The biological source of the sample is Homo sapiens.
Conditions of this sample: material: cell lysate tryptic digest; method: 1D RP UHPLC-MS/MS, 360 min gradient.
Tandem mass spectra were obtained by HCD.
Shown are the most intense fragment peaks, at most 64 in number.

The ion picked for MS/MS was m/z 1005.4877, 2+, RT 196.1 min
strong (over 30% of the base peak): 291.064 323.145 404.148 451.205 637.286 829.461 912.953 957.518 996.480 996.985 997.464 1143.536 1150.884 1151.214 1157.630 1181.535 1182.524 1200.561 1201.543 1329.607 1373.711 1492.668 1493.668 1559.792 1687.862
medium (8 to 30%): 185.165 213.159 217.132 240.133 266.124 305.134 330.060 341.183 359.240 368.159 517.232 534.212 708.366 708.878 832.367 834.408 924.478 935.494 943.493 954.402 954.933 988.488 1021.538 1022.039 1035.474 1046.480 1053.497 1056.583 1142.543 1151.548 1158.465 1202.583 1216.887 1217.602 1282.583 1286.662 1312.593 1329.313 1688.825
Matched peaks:
266.124	int. HQ
305.134	b(3)-H2O
323.145	b(3)
359.240	y(3)
451.205	b(4)
637.286	b(5)
829.461	y(7)
912.953	y(15) 2+
954.402	b(8)
957.518	y(8)
996.480	parent-H2O 2+
996.985	parent-NH3 2+
1035.474	b(9)-H2O
1056.583	y(9)
1157.630	y(10)
1181.535	b(10)
1286.662	y(11)
1373.711	y(12)
1559.792	y(13)
1687.862	y(14)
Peptide: NAHQWSETVQPIMEALR (good)
PTMs: none | Chemical formula: C87H136N26O27S | Calculated mass: 2008.9789 Da | Precursor mass error: -9.0 ppm | Explained intensity: 43% | Cleavages seen: 10 of 16 | Species: Homo sapiens | Order not fixed by the main ion series: N1-A2, P11-E14, A15-R17